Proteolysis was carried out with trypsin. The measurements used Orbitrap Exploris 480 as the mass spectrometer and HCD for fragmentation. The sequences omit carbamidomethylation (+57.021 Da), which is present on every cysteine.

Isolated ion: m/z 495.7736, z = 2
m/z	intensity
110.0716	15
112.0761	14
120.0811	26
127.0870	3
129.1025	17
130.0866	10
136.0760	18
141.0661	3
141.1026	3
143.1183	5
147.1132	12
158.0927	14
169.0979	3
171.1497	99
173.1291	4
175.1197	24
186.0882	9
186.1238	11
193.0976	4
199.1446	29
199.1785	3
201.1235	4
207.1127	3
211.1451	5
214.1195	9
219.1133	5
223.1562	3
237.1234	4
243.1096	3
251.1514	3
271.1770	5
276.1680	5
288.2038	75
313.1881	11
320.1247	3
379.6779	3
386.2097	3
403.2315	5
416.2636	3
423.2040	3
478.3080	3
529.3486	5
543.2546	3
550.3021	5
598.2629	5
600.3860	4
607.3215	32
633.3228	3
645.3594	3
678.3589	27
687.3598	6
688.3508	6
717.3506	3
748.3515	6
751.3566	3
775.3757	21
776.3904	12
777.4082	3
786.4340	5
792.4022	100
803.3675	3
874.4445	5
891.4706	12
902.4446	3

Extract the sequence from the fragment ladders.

Precursor (2+) at m/z 495.7736: neutral mass 989.533 Da.

y series read C-terminus first; origin at water plus a proton (19.018):
y1 175.1197: +156.1019 = R
y2 288.2038: +113.0841 = L/I
y3 403.2315: +115.0277 = D
y4 550.3021: +147.0706 = F
y5 607.3215: +57.0194 = G
y6 678.3589: +71.0374 = A
y7 792.4022: +114.0433 = N
y8 891.4706: +99.0684 = V
Taking the last y ion from MH+ leaves 99.07 = V

Stepping through the b ions from the N-terminus, beginning from a proton (1.007):
b2 199.1446: +198.1373 = a mass that would fit V + V
b3 313.1881: +114.0435 = N

VVNAGFDLR, calculated mass 989.529 Da, is the peptide that was matched. Telling L from I takes more than these masses.

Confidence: 0.99
Assignments: 175.1197: y1; 288.2038: y2; 403.2315: y3; 550.3021: y4; 607.3215: y5; 678.3589: y6; 792.4022: y7; 891.4706: y8; 199.1446: b2; 313.1881: b3; 158.0927: y1-NH3; 271.1770: y2-NH3; 775.3757: y7-NH3; 874.4445: y8-NH3; 171.1497: a2; 186.0882: internal NA; 186.1238: internal VN-CO; 214.1195: internal VN; 243.1096: internal NAG; 320.1247: internal GFD; 120.0811: Imm-F